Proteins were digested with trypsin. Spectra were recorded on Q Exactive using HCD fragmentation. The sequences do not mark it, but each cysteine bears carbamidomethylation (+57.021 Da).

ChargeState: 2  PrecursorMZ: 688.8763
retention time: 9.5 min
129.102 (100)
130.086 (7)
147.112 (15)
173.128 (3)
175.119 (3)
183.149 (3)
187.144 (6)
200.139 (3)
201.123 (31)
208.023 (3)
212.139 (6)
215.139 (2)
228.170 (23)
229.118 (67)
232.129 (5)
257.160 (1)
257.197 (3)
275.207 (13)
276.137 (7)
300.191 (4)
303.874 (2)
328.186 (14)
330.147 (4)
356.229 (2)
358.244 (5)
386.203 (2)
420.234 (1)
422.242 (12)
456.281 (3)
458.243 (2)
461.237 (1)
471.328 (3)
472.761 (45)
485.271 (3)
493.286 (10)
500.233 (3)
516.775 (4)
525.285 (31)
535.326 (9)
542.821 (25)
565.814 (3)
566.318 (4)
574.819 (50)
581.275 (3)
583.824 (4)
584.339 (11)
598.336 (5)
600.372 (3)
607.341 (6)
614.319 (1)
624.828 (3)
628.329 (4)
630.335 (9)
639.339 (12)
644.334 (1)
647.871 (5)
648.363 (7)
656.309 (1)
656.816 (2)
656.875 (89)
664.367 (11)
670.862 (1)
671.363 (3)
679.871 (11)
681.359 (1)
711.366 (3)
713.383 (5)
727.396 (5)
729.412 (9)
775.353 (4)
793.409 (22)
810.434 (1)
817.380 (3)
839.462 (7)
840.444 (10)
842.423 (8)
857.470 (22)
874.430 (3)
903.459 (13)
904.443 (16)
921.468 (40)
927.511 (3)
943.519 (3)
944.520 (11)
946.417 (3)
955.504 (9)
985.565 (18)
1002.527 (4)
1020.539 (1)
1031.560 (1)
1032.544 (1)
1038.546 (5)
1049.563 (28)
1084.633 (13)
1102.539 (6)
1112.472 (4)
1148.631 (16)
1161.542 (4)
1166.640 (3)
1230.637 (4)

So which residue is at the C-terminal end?
The residue is lysine (K).

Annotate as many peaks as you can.
y1+ +K = 147.11; y2+ +K = 275.21; y3+ +M(ox) = 422.24; y4+ +I = 535.33; y5+ +E = 664.37; y6+ +E = 793.41; y7+ +Q = 921.47; y7++ = 461.24; y8+ +K = 1049.56; y8++ = 525.29; y9+ +V = 1148.63; y9++ = 574.82; y10++ +E = 639.34; b2+ +VE = 229.12; b3+ +V = 328.19; b4+ +K = 456.28; b5+ +Q = 584.34; b6+ +E = 713.38; b7+ +E = 842.42; b8+ +I = 955.50; b9+ +M(ox) = 1102.54; b10+ +K = 1230.64; y1-H2O+ = 129.10; y1-NH3+ = 130.09; y2-H2O+ = 257.20; y3-CH4SO+ = 358.24; y4-CH4SO+ = 471.33; y5-CH4SO+ = 600.37; y6-CH4SO+ = 729.41; y7-CH4SO+ = 857.47; y7-H2O+ = 903.46; y7-NH3+ = 904.44; y8-CH4SO+ = 985.57; y8-H2O+ = 1031.56; y8-NH3+ = 1032.54; y8-CH4SO++ = 493.29; y8-NH3++ = 516.78; y9-CH4SO+ = 1084.63; y9-CH4SO++ = 542.82; y9-H2O++ = 565.81; y10-CH4SO++ = 607.34; y10-H2O++ = 630.34; b9-CH4SO+ = 1038.55; b10-CH4SO+ = 1166.64; a2+ = 201.12; a3+ = 300.19; a8+ = 927.51; parent-CH4SO++ = 656.88; parent-H2O++ = 679.87; internal VK = 228.17; internal KQ = 257.16; internal M(ox)K = 276.14; internal VKQ = 356.23; internal KQE = 386.20; internal EVKQ = 485.27; internal QEEI = 500.23

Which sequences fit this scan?
* VEVKQEEIM(ox)KK (confident, 99%)

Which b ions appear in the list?
b2, b3, b4, b5, b6, b7, b8, b9 and b10.

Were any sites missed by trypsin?
The peptide has 2, after K4 and K10.

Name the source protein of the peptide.
Caveolae-associated protein 4 (CAVIN4, Q5BKX8), residues 117 to 127.